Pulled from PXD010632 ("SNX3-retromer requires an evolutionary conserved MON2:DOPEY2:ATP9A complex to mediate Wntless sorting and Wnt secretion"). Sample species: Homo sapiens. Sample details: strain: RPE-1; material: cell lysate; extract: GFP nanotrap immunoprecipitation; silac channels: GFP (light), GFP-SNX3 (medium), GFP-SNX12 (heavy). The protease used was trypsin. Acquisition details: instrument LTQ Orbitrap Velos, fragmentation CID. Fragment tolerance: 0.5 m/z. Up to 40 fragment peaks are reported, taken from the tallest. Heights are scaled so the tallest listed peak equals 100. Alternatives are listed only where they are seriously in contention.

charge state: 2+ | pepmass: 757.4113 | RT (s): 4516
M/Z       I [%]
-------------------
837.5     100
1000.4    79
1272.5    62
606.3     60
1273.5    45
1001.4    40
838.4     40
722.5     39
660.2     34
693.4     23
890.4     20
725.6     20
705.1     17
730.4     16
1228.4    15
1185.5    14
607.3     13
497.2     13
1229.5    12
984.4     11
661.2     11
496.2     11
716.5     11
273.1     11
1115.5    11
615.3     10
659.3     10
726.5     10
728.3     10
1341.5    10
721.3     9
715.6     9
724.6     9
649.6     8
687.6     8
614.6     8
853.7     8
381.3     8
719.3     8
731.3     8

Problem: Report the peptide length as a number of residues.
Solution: Residues: 14.

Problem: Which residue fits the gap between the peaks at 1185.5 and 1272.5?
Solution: Subtraction gives 87.0, which matches the residue mass of serine (S) (87.0).

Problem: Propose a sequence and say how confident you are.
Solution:
  QISGQYSGSPQLLK[+8.0142], firm, 99%

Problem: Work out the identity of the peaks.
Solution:
y8: 837.5
y9: 1000.4
y12: 1272.5
y5: 606.3
y12 iso1: 1273.5
y9 iso1: 1001.4
y8 iso1: 838.4
b6-NH3: 660.2
y6: 693.4
b9-H2O: 890.4
b12-H2O: 1228.4
y11: 1185.5
y5 iso1: 607.3
b5-NH3: 497.2
b6-NH3 iso1: 661.2
b5-H2O: 496.2
b11-H2O: 1115.5
b6-H2O: 659.3
b13-H2O: 1341.5
y3: 381.3

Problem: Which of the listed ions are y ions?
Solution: y3, y5, y6, y8, y9, y11 and y12.

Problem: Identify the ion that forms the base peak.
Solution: That's y8 at m/z 837.5, in other words the last 8 residues (SGSPQLLK), charge 1+.